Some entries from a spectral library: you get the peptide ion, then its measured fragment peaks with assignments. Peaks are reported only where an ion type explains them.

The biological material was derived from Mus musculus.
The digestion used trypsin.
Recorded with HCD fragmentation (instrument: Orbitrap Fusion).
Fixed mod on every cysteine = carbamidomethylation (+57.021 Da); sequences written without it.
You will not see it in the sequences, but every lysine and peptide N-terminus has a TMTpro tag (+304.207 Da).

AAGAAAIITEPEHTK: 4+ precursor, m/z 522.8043
(110.071,208) <H immonium>;
(157.134,94) <internal AI-CO>;
(185.128,54) <internal AI>;
(197.129,103) <internal IT-H2O>;
(199.108,41) <internal EP-CO>;
(199.180,107) <internal II-CO>;
(203.103,42) <internal TE-CO>;
(215.139,58) <internal IT>;
(227.103,63) <internal EP>;
(227.175,42) <internal II>;
(231.098,72) <internal TE>;
(239.114,59) <internal HT>;
(249.098,38) <internal EH-H2O>;
(267.109,58) <internal EH>;
(305.215,71) <cleaved tag>;
(336.213,346) <y3-H2O²⁺>;
(345.218,403) <y3²⁺>;
(348.258,34) <a1>;
(364.162,92) <internal PEH>;
(376.253,163) <b1>;
(400.734,87) <y4-H2O²⁺>;
(409.739,62) <y4²⁺>;
(447.290,134) <b2>;
(449.260,221) <y5-H2O²⁺>;
(451.321,353) <y1>;
(458.266,750) <y5²⁺>;
(504.311,566) <b3>;
(513.782,199) <y6-H2O²⁺>;
(534.359,34) <y2-H2O>;
(547.354,162) <a4>;
(552.369,497) <y2>;
(564.307,65) <y7-H2O²⁺>;
(573.311,221) <y7²⁺>;
(575.349,999) <b4>;
(618.392,47) <a5>;
(620.849,59) <y8-H2O²⁺>;
(629.853,217) <y8²⁺>;
(646.386,901) <b5>;
(671.418,41) <y3-H2O>;
(686.395,57) <y9²⁺>;
(689.428,213) <y3>;
(717.423,903) <b6>;
(800.461,35) <y4-H2O>;
(818.469,56) <y4>;
(830.507,81) <b7>;
(897.510,37) <y5-H2O>;
(915.523,261) <y5>
Assignment confidence: 99%

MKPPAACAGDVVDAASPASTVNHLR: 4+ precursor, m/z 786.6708
(110.071,462) <H immonium>;
(175.119,203) <y1>;
(258.109,154) <internal DAA>;
(305.216,258) <cleaved tag>;
(434.783,325) <b2²⁺>;
(602.874,413) <b6²⁺>;
(682.888,154) <b7²⁺>;
(804.433,742) <b10²⁺>;
(804.934,999) <b10²⁺ 13C>;
(826.454,210) <y7>;
(853.965,160) <b11²⁺>;
(897.494,149) <y8>;
(903.506,145) <b12²⁺>;
(994.544,614) <y9>;
(1067.057,221) <b16-NH3²⁺>;
(1067.554,429) <b16-NH3²⁺ 13C>;
(1068.052,694) <b16-NH3²⁺ 13C2>;
(1081.576,243) <y10>;
(1152.617,130) <y11>
Assignment confidence: 99%